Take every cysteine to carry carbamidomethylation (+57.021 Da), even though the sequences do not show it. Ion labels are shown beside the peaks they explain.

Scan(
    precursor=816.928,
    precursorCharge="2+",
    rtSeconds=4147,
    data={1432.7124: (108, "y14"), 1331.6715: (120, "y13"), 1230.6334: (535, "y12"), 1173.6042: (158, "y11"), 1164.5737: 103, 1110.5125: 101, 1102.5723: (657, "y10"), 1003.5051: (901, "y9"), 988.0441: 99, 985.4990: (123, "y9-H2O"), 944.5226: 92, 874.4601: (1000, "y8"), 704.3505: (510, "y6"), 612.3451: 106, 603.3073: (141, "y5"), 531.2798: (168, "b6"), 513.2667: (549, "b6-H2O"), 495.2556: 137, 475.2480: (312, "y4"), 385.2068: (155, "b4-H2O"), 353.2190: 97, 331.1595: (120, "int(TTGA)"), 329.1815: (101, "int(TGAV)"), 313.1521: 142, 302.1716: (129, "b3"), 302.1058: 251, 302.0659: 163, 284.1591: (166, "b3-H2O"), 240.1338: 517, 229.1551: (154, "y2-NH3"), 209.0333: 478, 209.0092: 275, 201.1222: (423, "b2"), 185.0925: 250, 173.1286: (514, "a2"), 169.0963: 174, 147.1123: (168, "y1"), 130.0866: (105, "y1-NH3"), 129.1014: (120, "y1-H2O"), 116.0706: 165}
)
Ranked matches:
1. SLTTGAVEGLTQDNVK (99%)
Mods: none; Elemental formula: C68H117N19O27; Intensity explained: 70%; Bond coverage: 11 of 15

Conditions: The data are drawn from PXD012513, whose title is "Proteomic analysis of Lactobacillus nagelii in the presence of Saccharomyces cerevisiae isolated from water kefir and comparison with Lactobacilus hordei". Conditions of this sample: organism: Liquorilactobacillus hordei; strain: TMW 1.1822; material: whole culture cells; treatment: none (single culture); time: 10 hour; medium: water kefir medium. Proteins were cut into peptides with trypsin. Instrument: Q Exactive HF (fragmentation by HCD).